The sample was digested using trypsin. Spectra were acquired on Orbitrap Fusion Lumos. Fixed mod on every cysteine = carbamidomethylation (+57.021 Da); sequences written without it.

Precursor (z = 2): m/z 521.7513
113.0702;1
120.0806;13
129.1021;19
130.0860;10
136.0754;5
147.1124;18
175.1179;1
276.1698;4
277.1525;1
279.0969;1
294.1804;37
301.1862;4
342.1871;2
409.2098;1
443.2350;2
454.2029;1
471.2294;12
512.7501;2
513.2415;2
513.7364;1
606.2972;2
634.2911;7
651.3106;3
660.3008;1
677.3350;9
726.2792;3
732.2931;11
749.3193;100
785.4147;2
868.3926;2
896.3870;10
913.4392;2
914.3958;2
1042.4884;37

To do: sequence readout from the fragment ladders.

Precursor (2+) at m/z 521.7513: neutral mass 1041.488 Da.

From the C-terminus, the y series, with water plus one proton (19.018) as its origin:
y1 147.1124: +128.0946 = K
y2 294.1804: +147.0680 = F
y3 409.2098: +115.0294 = D
Delta (MH+ - last y): 633.29 = an unread stretch

Start at 1.007 (a proton) and follow the b series from the N-terminus:
b? 342.1871: +341.1798 = an unread stretch
b? 471.2294: +129.0423 = E
b? 634.2911: +163.0617 = Y
b? 749.3193: +115.0282 = D
b? 896.3870: +147.0677 = F
Gap between the last b ion and the whole peptide (MH+, less water): 128.10 = K

Together the steps give [341.1798]EYDFK, with each open stretch written as its mass.

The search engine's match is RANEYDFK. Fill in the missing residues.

The gap of 341.1798 is RAN, calculated 341.181.
Its calculated mass is 1041.488 Da, and the precursor gives 1041.488.

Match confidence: confident, 99%
Marked peaks: 120.0806 F immonium | 129.1021 y1-H2O | 130.0860 y1-NH3 | 136.0754 Y immonium | 147.1124 y1 | 276.1698 y2-H2O | 277.1525 y2-NH3 | 279.0969 internal YD | 294.1804 y2 | 342.1871 b3 | 409.2098 y3 | 443.2350 a4 | 454.2029 b4-NH3 | 471.2294 b4 | 513.2415 prec-NH3²⁺ | 606.2972 a5 | 634.2911 b5 | 732.2931 b6-NH3 | 749.3193 b6 | 868.3926 a7 | 896.3870 b7 | 1042.4884 prec